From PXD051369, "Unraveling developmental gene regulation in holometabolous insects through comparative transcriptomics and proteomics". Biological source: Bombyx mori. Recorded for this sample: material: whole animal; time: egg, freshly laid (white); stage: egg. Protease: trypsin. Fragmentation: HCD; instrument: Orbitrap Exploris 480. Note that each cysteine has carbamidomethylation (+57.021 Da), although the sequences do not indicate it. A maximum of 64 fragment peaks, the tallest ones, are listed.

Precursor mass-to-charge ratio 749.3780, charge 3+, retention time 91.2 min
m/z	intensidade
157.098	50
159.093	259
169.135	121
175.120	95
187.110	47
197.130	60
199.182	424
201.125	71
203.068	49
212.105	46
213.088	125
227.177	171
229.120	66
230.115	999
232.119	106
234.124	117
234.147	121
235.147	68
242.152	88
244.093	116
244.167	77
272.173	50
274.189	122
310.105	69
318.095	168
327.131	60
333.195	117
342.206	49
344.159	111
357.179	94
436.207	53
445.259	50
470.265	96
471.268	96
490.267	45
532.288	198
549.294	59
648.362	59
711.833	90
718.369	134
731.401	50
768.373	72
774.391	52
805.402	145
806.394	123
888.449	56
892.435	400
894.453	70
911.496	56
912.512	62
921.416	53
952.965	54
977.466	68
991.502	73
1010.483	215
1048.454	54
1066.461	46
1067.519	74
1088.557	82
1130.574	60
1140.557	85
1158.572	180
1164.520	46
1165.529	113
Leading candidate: LLDELDRESSPVSSWSNVGR
Posterior probability: 0.99
Alternative assignments: -
Modifications: none; Calculated mass: 2245.0975 Da; Precursor error: +6.5 ppm; Bonds covered: 12 of 19; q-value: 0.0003; Species: Bombyx mori
Marked peaks:
a2	199.18
y8	892.44
W immonium	159.09
y18^2+	1010.48
y5	532.29
b10	1158.57
b2	227.18
y7	805.40
y6	718.37
y1	175.12
b10-H2O	1140.56
y10	1088.56
y9	991.50
a10	1130.57
y16^2+	888.45
y17^2+	952.97
y14^2+	774.39
y4	445.26
b3	342.21